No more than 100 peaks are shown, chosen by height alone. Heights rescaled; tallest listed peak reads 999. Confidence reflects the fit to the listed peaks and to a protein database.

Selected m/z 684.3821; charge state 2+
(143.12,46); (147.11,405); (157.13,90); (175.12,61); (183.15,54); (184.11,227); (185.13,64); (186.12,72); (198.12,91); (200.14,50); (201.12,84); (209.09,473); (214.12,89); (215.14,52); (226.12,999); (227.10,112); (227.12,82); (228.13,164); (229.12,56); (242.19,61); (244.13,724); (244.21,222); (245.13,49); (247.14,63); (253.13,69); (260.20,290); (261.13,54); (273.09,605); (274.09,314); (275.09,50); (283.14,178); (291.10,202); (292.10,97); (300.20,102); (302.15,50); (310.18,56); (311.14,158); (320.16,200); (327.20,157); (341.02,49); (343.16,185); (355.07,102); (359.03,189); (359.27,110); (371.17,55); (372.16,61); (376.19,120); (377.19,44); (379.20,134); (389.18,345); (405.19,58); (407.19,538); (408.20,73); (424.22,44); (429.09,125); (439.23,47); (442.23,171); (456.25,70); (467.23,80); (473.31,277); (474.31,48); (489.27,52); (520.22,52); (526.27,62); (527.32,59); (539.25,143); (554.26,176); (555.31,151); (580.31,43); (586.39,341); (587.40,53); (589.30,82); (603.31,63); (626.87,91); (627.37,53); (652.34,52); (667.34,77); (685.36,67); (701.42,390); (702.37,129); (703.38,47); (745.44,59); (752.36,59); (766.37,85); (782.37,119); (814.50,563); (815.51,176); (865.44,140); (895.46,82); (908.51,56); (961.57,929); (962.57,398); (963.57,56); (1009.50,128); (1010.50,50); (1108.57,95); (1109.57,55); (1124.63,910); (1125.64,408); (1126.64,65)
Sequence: DKYFLDINVLK
Confidence: 0.99
Modifications: none | Chemical formula: C65H102N14O18 | Theoretical neutral mass: 1366.7497 Da | Share of listed intensity explained: 69% | Bond coverage: 10 of 10 | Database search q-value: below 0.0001 | Protein: 90 kDa heat shock protein, putative (EHI_163480, C4M3S9) | Measured neutral mass: 1366.750 Da | Residues whose order the peaks leave open: none
Peak identities:
147.11  y1
260.20  y2
359.27  y3
473.31  y4
586.39  y5
701.42  y6
814.50  y7
961.57  y8
1124.63  y9
626.87  y10++
244.13  b2
407.19  b3
554.26  b4
667.34  b5
782.37  b6
895.46  b7
1009.50  b8
1108.57  b9
242.19  y2-H2O
226.12  b2-H2O
227.10  b2-NH3
389.18  b3-H2O
379.20  a3
526.27  a4
186.12  internal-NV-CO
200.14  internal-IN-CO
201.12  internal-LD-CO
214.12  internal-NV
228.13  internal-IN
229.12  internal-LD
283.14  internal-YF-CO
311.14  internal-YF
327.20  internal-INV
343.16  internal-DIN
376.19  internal-FLD
424.22  internal-YFL
439.23  internal-KYF
442.23  internal-DINV
456.25  internal-LDIN
489.27  internal-FLDI
539.25  internal-YFLD
227.12  b2-H2O isotope
245.13  b2 isotope
377.19  internal-FLD isotope
408.20  b3 isotope
474.31  y4 isotope
587.40  y5 isotope
627.37  y10++ isotope
815.51  y7 isotope
962.57  y8 isotope
963.57  y8 2nd isotope
1010.50  b8 isotope
1109.57  b9 isotope
1125.64  y9 isotope
1126.64  y9 2nd isotope

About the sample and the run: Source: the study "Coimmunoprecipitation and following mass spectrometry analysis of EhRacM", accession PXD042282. The material is from Entamoeba histolytica HM-1:IMSS. Proteins were subjected to digestion with trypsin. Recorded on Orbitrap Fusion Lumos.